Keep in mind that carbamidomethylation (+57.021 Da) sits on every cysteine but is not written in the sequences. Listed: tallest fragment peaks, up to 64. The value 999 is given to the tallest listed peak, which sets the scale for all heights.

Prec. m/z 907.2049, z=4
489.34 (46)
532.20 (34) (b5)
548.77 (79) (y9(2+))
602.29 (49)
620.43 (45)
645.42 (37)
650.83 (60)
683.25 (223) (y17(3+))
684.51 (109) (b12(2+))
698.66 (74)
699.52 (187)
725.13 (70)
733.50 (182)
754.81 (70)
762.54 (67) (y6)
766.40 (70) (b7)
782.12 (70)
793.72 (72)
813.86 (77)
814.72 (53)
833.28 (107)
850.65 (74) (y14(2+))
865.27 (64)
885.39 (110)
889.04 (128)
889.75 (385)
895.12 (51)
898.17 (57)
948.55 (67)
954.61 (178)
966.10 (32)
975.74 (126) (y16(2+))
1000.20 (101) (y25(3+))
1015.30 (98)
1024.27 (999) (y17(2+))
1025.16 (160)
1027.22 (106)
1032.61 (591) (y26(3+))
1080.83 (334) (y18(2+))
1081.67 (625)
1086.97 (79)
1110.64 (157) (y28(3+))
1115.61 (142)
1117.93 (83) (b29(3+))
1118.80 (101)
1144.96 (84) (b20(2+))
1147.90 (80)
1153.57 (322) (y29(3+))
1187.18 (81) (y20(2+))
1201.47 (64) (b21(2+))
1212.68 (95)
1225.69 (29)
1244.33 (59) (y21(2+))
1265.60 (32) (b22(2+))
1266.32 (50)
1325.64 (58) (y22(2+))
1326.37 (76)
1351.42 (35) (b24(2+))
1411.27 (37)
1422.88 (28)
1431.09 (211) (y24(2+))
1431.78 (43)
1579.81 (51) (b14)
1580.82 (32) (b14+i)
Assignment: APEAYPHPIYNNVLPHIDVFLENGYTKEEQK
Confidence in the match: 0.99
Runners-up: none
Formula: C167H245N41O50
Matched intensity: 50%
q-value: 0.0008
Observed mass: 3624.790 Da

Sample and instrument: organism=Staphylococcus aureus subsp. aureus str. Newman. Conditions of this sample: strain: Newman; material: cells; medium: chemically defined medium without methionine; treatment: methionine addition after methionine deprivation; dose: 10 mM methionine. The protease used was trypsin. Fragment masses are of low resolution, good to about 0.5 m/z.